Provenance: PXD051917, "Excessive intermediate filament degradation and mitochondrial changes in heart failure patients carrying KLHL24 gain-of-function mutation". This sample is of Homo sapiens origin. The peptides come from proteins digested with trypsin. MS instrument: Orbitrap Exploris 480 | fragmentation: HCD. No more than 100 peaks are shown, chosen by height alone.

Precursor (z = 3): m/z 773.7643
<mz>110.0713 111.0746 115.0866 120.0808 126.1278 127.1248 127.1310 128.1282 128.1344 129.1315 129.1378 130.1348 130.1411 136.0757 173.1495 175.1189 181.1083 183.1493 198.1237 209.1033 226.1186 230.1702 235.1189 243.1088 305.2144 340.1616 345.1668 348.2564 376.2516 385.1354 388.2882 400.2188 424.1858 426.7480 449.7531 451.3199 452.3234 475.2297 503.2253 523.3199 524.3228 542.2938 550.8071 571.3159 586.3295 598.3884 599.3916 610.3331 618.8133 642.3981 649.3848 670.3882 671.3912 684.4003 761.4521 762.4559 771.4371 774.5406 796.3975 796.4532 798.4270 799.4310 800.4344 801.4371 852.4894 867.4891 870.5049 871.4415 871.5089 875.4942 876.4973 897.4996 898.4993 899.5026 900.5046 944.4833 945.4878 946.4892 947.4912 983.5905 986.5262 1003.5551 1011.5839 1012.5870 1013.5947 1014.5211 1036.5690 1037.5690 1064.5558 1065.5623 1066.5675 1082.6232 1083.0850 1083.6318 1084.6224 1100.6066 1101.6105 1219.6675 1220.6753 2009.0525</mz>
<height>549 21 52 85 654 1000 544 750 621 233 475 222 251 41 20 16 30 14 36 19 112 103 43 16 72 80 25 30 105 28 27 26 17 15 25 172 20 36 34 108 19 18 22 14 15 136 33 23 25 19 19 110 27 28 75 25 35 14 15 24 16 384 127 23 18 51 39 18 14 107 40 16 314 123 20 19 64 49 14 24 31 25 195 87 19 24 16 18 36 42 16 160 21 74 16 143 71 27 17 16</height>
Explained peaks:
m/z 451.3199: y_1
m/z 598.3884: y_2
m/z 761.4521: y_3
m/z 875.4942: y_4
m/z 1003.5551: y_5
m/z 1100.6066: y_6
m/z 550.8071: y_6 2+
m/z 376.2516: b_1
m/z 523.3199: b_2
m/z 670.3882: b_3
m/z 799.4310: b_4
m/z 898.4993: b_5
m/z 1011.5839: b_6
m/z 1082.6232: b_7
m/z 986.5262: y_5-NH3
m/z 542.2938: y_6-NH3 2+
m/z 348.2564: a_1
m/z 642.3981: a_3
m/z 771.4371: a_4
m/z 870.5049: a_5
m/z 983.5905: a_6
m/z 181.1083: internal AH-CO
m/z 198.1237: internal PQ-CO
m/z 209.1033: internal AH
m/z 226.1186: internal PQ
m/z 235.1189: internal HP
m/z 243.1088: internal QN
m/z 340.1616: internal PQN
m/z 424.1858: internal FFE
m/z 503.2253: internal PQNY
m/z 110.0713: immonium H
m/z 120.0808: immonium F
m/z 136.0757: immonium Y
m/z 305.2144: tag ion
m/z 126.1278: reporter
m/z 127.1248: reporter
m/z 127.1310: reporter
m/z 128.1282: reporter
m/z 128.1344: reporter
m/z 129.1315: reporter
m/z 129.1378: reporter
m/z 130.1348: reporter
m/z 130.1411: reporter
m/z 111.0746: immonium H M+1
m/z 452.3234: y_1 M+1
m/z 524.3228: b_2 M+1
m/z 599.3916: y_2 M+1
m/z 671.3912: b_3 M+1
m/z 762.4559: y_3 M+1
m/z 800.4344: b_4 M+1
m/z 801.4371: b_4 M+2
m/z 871.5089: a_5 M+1
m/z 876.4973: y_4 M+1
m/z 899.5026: b_5 M+1
m/z 900.5046: b_5 M+2
m/z 1012.5870: b_6 M+1
m/z 1013.5947: b_6 M+2
m/z 1083.6318: b_7 M+1
m/z 1101.6105: y_6 M+1
Call: (+304.21)-AFFEVLAHPQNYFK(+304.21) [0.99]
Elemental formula: C100[13C]14H165N21[15N]4O26
Calculated monoisotopic mass: 2318.2709 Da
Precursor error: +0.1 ppm
Explained intensity: 89%
Bonds covered: 13 of 13
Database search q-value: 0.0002
Neutral mass: 2318.271 Da
Stretches of unproven order: none